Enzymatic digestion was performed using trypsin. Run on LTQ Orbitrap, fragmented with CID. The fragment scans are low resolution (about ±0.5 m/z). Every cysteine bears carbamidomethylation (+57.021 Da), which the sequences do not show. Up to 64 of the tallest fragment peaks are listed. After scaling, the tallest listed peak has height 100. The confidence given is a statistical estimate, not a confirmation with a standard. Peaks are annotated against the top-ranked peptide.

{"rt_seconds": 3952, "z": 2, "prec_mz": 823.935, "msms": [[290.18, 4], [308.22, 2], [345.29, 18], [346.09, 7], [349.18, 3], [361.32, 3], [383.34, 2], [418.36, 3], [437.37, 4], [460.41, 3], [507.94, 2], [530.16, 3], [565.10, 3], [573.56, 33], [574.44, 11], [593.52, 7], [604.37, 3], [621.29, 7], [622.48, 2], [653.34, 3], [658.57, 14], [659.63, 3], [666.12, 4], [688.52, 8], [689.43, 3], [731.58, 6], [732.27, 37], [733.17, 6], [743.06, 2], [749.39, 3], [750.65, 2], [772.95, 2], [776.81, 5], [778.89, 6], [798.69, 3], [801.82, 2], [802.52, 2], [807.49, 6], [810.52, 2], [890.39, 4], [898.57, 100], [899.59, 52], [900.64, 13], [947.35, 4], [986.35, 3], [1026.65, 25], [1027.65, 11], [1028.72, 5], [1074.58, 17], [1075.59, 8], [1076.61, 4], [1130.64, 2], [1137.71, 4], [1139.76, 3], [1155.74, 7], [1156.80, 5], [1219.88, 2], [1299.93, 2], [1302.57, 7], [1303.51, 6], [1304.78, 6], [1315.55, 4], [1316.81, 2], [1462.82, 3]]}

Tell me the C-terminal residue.
Arginine, i.e. R.

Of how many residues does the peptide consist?
Residue count: 14.

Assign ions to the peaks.
345.29: y3
460.41: y4
573.56: y5
688.52: y6
898.57: y8
1026.65: y9
1155.74: y10
658.57: y11++
1462.82: y12
732.27: y12++
621.29: b5
749.39: b6
1074.58: b9
1302.57: b11
1137.71: y10-H2O
574.44: y5 isotope
622.48: b5 isotope
689.43: y6 isotope
899.59: y8 isotope
1027.65: y9 isotope
1075.59: b9 isotope
1156.80: y10 isotope
1303.51: b11 isotope

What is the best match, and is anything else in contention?
AIFCEKPIDLDVAR
Conf.: firm

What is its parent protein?
Inositol 2-dehydrogenase (A4A59_26230, A0A154IDW3, Rhizobium leguminosarum), residues 88 to 101 (other genes whose proteins hold it: 7).

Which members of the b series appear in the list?
b5, b6, b9 and b11.

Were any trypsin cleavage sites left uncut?
Zero.

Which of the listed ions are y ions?
y3, y4, y5, y6, y8, y9, y10, y11 and y12.